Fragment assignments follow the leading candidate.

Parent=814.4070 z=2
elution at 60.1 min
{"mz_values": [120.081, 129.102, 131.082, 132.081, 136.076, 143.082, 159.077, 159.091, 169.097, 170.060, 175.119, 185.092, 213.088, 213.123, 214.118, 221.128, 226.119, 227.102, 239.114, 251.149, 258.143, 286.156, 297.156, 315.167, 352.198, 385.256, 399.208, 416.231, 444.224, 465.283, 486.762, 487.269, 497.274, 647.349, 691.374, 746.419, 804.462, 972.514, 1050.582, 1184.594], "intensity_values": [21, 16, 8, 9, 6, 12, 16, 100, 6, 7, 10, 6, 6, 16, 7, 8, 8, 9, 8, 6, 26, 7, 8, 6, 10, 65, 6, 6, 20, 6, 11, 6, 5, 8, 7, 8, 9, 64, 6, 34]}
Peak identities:
y(1)+: 175.119
y(3)+: 385.256
y(5)+: 647.349
y(6)+: 746.419
y(8)+: 972.514
y(8)++: 486.762
y(10)+: 1184.594
b(2)+: 159.077
b(3)+: 258.143
b(4)+: 444.224
a(2)+: 131.082
a(4)+: 416.231
internal PD-CO: 185.092
internal PD: 213.088
internal PE: 227.102
internal VW: 286.156
immonium F: 120.081
immonium W: 159.091
Call: SAVWPDPEVFDPLR
Match confidence: 99%
Modified residues: none
Monoisotopic mass: 1626.8042 Da
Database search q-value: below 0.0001
Observed mass: 1626.799 Da
Termini: one end was not made by the enzyme

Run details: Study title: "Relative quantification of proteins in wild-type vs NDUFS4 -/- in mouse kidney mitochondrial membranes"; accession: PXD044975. Organism: Mus musculus. Proteins were proteolysed with trypsin. Measured on Q Exactive HF (HCD).